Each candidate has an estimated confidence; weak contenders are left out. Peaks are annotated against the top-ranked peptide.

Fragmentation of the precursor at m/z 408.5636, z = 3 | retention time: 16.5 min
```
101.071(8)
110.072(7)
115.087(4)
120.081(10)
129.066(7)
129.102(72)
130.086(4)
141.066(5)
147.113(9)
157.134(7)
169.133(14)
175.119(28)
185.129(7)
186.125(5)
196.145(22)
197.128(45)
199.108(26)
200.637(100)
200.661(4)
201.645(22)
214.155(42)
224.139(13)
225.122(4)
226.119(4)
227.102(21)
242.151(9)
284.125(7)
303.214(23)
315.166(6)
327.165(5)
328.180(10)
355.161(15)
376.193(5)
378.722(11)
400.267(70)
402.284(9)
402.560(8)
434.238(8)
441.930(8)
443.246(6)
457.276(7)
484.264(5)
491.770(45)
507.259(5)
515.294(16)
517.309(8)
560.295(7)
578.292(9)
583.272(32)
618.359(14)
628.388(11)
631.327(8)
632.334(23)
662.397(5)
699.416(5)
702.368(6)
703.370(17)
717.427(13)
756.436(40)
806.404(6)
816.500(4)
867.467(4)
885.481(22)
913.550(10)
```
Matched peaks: {"175.119": "y1 +R", "303.214": "y2 +K", "400.267": "y3 +P", "200.637": "y3(2+)", "515.294": "y4 +D", "699.416": "y6 +AL", "756.436": "y7 +G", "378.722": "y7(2+)", "885.481": "y8 +E", "443.246": "y8(2+)", "491.770": "y9(2+) +P", "328.180": "y9(3+)", "242.151": "b2 +QL", "867.467": "y8-18", "434.238": "y8-18(2+)", "224.139": "b2-18", "225.122": "b2-17", "507.259": "b5-18", "578.292": "b6-18", "806.404": "b8-18", "101.071": "a1", "214.155": "a2", "402.560": "precursor-18(3+)", "129.066": "internal GA", "157.134": "internal AL-28", "185.129": "internal AL", "199.108": "internal PE-28", "227.102": "internal PE", "284.125": "internal PEG", "355.161": "internal PEGA", "583.272": "internal PEGALD"}
Plausible peptides: {"QLPEGALDPKR": "99%"}
Modified residues: none
Cleavages seen: 8 of 10
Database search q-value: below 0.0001
From protein: Signal recognition particle protein (ffh, B2UPS9)
Organism: Akkermansia muciniphila
Order taken from the database: Q1-L2, A6-L7

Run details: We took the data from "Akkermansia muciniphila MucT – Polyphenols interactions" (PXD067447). In terms of species, the sample is from Akkermansia muciniphila ATCC BAA-835. Cell pellets lysed by sonication in Tris buffer, proteins reduced, alkylated and trypsin digested; peptides analysed by nanoLC-MS/MS on an nLC1000 with an Orbitrap Exploris 480. Sample details: strain: MucT (ATCC BAA-835); material: cells; medium: basal medium; treatment: vehicle control; time: 12 h. Protease: trypsin. Acquired on Orbitrap Exploris 480 with HCD.